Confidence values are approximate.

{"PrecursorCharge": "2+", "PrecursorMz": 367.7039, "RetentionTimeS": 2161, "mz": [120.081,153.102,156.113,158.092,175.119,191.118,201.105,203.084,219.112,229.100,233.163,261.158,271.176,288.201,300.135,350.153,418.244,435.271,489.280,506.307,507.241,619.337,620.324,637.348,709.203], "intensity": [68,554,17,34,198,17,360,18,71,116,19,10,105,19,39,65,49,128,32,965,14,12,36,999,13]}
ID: PMAFLR
ID confidence: very strong
Other possibilities: nothing close
Modified residues: none | Mass error: -1.7 ppm | Backbone bonds with an ion: 5 of 5
Interpreted peaks:
  120.081 Imm-F
  158.092 y1-NH3
  175.119 y1
  191.118 int(AF-CO)
  201.105 a2
  203.084 int(MA)
  219.112 int(AF)
  229.100 b2
  233.163 int(FL-CO)
  261.158 int(FL)
  271.176 y2-NH3
  288.201 y2
  300.135 b3
  350.153 int(MAF)
  418.244 y3-NH3
  435.271 y3
  489.280 y4-NH3
  506.307 y4
  620.324 y5-NH3
  637.348 y5

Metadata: Sample origin: Homo sapiens. The sample was digested using trypsin. The method of fragmentation was HCD.